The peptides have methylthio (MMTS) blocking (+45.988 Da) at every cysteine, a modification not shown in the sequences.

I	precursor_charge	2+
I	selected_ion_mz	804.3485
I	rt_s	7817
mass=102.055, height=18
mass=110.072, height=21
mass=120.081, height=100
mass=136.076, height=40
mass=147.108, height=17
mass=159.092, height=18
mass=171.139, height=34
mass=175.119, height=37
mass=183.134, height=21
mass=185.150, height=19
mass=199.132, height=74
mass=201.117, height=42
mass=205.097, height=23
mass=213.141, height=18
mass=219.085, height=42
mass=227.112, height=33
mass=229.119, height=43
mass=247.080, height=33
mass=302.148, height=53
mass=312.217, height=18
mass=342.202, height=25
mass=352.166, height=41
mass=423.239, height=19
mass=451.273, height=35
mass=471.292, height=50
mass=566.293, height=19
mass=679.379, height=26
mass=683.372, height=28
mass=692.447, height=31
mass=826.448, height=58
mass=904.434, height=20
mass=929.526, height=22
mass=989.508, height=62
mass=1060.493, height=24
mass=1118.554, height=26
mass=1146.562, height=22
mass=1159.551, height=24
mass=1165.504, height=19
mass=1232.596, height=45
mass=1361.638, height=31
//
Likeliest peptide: CPENEYFLDYIR
ID confidence: very strong
Next best: n/a
Molecular formula: C72H102N16O22S2; Protein: Unconventional myosin-Ic (MYO1C, Q5ZLA6); Observed mass: 1606.682 Da; Residues the ladder does not order: C1-P2, D9-I11
Fragment assignments: {"175.119": "y1", "566.293": "y4", "679.379": "y5", "826.448": "y6", "989.508": "y7", "1118.554": "y8", "1232.596": "y9", "1361.638": "y10", "102.055": "immonium E", "120.081": "immonium F", "136.076": "immonium Y"}

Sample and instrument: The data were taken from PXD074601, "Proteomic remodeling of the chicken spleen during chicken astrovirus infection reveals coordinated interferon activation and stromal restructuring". Species of origin: Gallus gallus. Sample conditions: strain: specific-pathogen-free White Leghorn; material: spleen; time: 4 days post-infection. Proteolysis was carried out with trypsin. Instrument | Q Exactive.